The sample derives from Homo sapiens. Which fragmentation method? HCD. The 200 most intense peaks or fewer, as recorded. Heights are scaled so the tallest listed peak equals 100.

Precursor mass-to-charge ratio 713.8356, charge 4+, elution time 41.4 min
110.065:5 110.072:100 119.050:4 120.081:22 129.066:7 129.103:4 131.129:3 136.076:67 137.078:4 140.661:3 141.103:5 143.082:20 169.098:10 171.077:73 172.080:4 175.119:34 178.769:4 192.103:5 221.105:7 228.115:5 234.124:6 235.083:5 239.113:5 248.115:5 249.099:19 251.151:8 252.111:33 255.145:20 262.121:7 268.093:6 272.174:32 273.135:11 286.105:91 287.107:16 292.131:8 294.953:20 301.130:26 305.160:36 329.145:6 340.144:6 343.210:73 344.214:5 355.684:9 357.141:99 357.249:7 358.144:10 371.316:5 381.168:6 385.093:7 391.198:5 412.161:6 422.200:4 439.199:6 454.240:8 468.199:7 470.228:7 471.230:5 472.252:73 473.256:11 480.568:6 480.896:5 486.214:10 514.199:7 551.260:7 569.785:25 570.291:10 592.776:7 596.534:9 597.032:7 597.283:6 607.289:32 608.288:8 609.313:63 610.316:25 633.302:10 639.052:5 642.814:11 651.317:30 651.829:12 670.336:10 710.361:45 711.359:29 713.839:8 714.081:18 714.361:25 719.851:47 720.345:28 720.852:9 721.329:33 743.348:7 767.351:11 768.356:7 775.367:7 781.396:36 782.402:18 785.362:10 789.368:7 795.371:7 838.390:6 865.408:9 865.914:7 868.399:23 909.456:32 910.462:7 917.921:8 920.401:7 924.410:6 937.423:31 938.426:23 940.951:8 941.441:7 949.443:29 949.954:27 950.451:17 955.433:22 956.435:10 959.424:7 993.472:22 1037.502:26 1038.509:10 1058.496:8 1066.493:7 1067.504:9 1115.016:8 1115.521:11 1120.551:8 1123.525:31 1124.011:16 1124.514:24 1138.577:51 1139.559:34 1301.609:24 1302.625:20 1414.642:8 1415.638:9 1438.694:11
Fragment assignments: 110.072 [H immonium]; 120.081 [F immonium]; 136.076 [Y immonium]; 137.078 [Y immonium isotope]; 141.103 [int PA-CO]; 143.082 [a1]; 169.098 [int PA]; 171.077 [b1]; 172.080 [b1 isotope]; 175.119 [y1]; 221.105 [int TH-H2O]; 228.115 [y4-NH3++]; 234.124 [int NF-CO]; 239.113 [int TH]; 251.151 [int IH]; 252.111 [int HN]; 255.145 [y2-NH3]; 262.121 [int NF]; 268.093 [b2-H2O]; 272.174 [y2]; 273.135 [int HY-CO]; 286.105 [b2]; 287.107 [b2 isotope]; 292.131 [int YQ]; 301.130 [int HY]; 305.160 [y5++]; 329.145 [a3]; 343.210 [y3]; 344.214 [y3 isotope]; 355.684 [y6++]; 357.141 [b3]; 358.144 [b3 isotope]; 391.198 [y7++]; 454.240 [y4-H2O]; 470.228 [b4]; 472.252 [y4]; 473.256 [y4 isotope]; 486.214 [int HNFS]; 569.785 [y10++]; 570.291 [y10++ isotope]; 597.283 [int PAYQH]; 607.289 [b5]; 608.288 [b5 isotope]; 609.313 [y5]; 610.316 [y5 isotope]; 633.302 [y16+++]; 642.814 [y11-NH3++]; 651.317 [y11++]; 710.361 [y6]; 711.359 [y6 isotope]; 713.839 [p++++]; 719.851 [y12++]; 721.329 [b6]; 767.351 [b13-H2O++]; 775.367 [y13-NH3++]; 781.396 [y7]; 782.402 [y7 isotope]; 865.408 [y14++]; 865.914 [y14++ isotope]; 868.399 [b7]; 909.456 [y8]; 910.462 [y8 isotope]; 937.423 [b8-H2O]; 938.426 [b8-H2O isotope]; 940.951 [y16-NH3++]; 949.443 [y16++]; 955.433 [b8]; 956.435 [b8 isotope]; 1037.502 [y9]; 1038.509 [y9 isotope]; 1066.493 [y18++]; 1115.016 [y19-NH3++]; 1115.521 [y19-NH3++ isotope]; 1120.551 [y10-H2O]; 1123.525 [b10]; 1138.577 [y10]; 1301.609 [y11]; 1414.642 [b12]; 1415.638 [b12 isotope]; 1438.694 [y12]
Peptide call: [+42.0106]-QDAIHNFSPAYQHYTQQATHEAPR 99%
Monoisotopic mass: 2851.3063 Da
Order not fixed by the main ion series: P9-A10, Y11-Q12